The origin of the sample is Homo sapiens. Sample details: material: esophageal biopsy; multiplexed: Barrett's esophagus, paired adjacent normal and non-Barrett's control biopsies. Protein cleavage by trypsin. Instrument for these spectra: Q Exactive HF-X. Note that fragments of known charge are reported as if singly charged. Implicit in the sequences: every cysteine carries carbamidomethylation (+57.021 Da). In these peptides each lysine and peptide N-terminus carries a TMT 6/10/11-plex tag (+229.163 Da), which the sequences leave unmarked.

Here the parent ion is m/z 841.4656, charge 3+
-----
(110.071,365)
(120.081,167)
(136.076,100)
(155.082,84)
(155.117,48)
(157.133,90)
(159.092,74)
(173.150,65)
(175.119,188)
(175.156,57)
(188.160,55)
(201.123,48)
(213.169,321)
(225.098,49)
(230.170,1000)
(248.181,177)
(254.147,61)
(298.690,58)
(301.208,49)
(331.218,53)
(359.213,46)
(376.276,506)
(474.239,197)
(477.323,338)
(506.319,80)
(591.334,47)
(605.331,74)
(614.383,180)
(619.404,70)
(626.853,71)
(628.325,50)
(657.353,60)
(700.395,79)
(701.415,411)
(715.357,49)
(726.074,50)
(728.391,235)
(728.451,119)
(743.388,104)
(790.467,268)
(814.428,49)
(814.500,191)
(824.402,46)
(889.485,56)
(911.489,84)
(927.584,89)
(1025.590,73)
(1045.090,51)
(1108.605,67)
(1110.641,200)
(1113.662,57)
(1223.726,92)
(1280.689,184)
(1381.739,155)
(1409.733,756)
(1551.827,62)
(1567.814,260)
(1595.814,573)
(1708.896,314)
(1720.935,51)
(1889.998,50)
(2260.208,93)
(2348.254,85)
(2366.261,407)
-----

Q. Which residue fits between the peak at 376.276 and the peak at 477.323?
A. Gap of 101.047 observed, consistent with residue mass 101.048 for threonine (T).

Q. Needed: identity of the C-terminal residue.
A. Lysine (K).

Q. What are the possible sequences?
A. EDYKNTAEWLLSHTK - confident, 99%

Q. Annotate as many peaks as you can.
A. 376.28 [y1], 477.32 [y2], 614.38 [y3], 701.42 [y4], 814.50 [y5], 927.58 [y6], 1113.66 [y7], 359.21 [b1], 474.24 [b2], 1108.61 [b5], 605.33 [b6^2], 1280.69 [b7], 1409.73 [b8], 1595.81 [b9], 1708.90 [b10], 911.49 [b11^2], 298.69 [y3-18^2], 331.22 [a1], 1381.74 [a8], 1567.81 [a9], 201.12 [int(LS)], 225.10 [int(SH)], 110.07 [imm H], 136.08 [imm Y], 159.09 [imm W], 230.17 [tag ion]

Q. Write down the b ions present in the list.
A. b1, b2, b5, b6, b7, b8, b9, b10 and b11.